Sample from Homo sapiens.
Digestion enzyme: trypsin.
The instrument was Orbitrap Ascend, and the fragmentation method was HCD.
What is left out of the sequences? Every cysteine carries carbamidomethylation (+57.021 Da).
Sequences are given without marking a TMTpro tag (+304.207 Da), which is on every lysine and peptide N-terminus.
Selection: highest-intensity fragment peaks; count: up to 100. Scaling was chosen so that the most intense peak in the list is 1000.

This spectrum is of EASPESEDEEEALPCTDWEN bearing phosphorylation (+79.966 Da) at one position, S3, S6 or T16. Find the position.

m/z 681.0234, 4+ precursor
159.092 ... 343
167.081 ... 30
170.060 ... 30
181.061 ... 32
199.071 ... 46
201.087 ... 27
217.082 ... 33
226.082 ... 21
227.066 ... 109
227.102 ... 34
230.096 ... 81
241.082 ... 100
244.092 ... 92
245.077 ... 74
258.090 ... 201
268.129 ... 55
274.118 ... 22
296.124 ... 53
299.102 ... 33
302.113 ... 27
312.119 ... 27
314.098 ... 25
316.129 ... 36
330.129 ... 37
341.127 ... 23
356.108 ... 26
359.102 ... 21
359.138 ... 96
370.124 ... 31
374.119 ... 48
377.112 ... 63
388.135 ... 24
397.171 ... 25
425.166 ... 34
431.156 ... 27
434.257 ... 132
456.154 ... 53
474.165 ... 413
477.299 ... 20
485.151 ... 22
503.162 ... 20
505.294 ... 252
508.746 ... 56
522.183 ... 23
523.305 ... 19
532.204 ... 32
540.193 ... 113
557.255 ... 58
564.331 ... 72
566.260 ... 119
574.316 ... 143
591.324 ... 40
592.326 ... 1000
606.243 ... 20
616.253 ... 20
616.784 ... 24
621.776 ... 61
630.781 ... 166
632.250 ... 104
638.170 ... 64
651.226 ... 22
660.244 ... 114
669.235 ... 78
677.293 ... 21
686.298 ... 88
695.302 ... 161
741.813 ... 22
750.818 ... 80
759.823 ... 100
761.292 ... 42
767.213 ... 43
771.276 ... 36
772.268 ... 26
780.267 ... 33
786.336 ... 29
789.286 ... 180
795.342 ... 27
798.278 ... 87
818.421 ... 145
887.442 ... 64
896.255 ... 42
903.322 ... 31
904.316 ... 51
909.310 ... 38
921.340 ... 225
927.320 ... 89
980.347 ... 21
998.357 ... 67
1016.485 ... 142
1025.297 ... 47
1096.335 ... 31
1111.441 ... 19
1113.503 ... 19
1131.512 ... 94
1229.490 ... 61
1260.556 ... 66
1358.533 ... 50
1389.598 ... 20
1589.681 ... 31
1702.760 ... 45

Modified at S6: EASPES[+79.9663]EDEEEALPCTDWEN. For b3 at 592.326 and b5 at 818.421, S6 gives a match and placement on S3 gives none. Judged by y7 at 921.340, b8 at 1229.490 and b9 at 1358.533, the fit is to S6 and not to T16.

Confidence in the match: 0.99
What each peak is: b3 (592.326), PCTD internal (474.165), imm(W) (159.092), b2 (505.294), y7 (921.340), PC internal (258.090), PCTDWE internal (789.286), b5 (818.421), b3-H2O (574.316), b7-H3PO4 (1016.485), b1 (434.257), PCTDW internal (660.244), PCT internal (359.138), b8-H3PO4 (1131.512), y2-H2O (244.092), PC-CO internal (230.096), y2-NH3 (245.077), a3 (564.331), b9-H3PO4 (1260.556), PES[+79.9663]ED internal (638.170), b6-H3PO4 (887.442), CTD internal (377.112), b8 (1229.490), y7-NH3 (904.316), b9 (1358.533), EDE internal (374.119), TD-H2O internal (199.071), b13-H3PO4 (1702.760), PES[+79.9663]EDE internal (767.213), EEA internal (330.129), WE internal (316.129), PE internal (227.102), TD internal (217.082), TDWE internal (532.204), b12-H3PO4 (1589.681), EEE-H2O internal (370.124), y7-H2O (903.322), DW internal (302.113), EA internal (201.087), y3-NH3 (431.156), EEA-H2O internal (312.119), EDE-H2O internal (356.108), EEE internal (388.135), PCT-H2O internal (341.127), DW-CO internal (274.118), CTD-H2O internal (359.102), EDEE internal (503.162), a2 (477.299), b10-H3PO4 (1389.598)